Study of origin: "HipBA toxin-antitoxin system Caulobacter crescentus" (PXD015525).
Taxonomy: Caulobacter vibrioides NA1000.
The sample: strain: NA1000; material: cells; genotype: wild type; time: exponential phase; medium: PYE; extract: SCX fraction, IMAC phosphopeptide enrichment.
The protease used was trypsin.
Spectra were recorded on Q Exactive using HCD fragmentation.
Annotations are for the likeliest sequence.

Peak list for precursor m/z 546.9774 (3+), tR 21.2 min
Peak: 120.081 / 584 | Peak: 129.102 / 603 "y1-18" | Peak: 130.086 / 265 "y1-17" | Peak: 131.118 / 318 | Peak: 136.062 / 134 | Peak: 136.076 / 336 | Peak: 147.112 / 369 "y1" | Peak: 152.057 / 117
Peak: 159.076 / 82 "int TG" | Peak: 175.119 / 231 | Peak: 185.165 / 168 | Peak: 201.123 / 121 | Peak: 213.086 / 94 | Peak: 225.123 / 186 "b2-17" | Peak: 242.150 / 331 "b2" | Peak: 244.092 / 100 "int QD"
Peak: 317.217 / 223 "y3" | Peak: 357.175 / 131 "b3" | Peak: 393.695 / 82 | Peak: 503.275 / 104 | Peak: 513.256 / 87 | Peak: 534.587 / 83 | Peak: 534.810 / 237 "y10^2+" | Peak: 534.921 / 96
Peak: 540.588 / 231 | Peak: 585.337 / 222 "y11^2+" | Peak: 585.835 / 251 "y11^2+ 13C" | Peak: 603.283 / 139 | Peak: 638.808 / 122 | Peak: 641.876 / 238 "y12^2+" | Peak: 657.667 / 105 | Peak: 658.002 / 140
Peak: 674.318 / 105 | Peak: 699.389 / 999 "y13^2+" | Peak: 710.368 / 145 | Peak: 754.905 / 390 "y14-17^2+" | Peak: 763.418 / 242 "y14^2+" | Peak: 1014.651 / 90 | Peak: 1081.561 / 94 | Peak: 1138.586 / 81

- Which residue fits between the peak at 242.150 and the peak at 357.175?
  With a residue mass of 115.027, aspartate (D) matches the gap of 115.025.

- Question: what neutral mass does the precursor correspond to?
  1637.910 Da, found by subtracting 1.00728 from the m/z and multiplying the difference by 3.

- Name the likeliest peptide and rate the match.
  {"LQDLTGARPQLEGLK": "99%"}

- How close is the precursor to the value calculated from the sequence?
  The deviation from the calculated m/z of 546.9773 is +0.2 ppm.